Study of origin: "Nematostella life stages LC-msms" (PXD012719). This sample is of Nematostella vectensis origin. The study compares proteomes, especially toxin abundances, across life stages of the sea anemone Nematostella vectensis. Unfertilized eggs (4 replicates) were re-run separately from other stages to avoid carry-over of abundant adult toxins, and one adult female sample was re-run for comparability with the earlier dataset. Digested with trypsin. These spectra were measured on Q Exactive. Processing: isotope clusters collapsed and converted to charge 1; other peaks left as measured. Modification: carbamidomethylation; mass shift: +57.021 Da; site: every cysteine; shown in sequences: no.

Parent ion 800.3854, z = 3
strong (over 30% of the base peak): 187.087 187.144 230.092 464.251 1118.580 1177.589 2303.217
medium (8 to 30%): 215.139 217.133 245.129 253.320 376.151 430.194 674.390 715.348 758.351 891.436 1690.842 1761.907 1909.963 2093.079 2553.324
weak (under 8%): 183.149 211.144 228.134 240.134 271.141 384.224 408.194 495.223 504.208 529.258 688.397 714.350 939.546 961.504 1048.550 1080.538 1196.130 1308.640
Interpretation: (carb)-WVDTNVVYAMPYDQPIPGYK
Certainty: 40%
Could also be: none of these (60%)
Observed mass: 2398.134 Da
Fragment matches:
230.092  b_1+
376.151  PYD internal
430.194  VDTN internal
464.251  y_4+
504.208  PYDQ internal
674.390  y_6+
714.350  PYDQPI internal
758.351  b_6+
1080.538  y_9+
1177.589  y_10+
1308.640  y_11+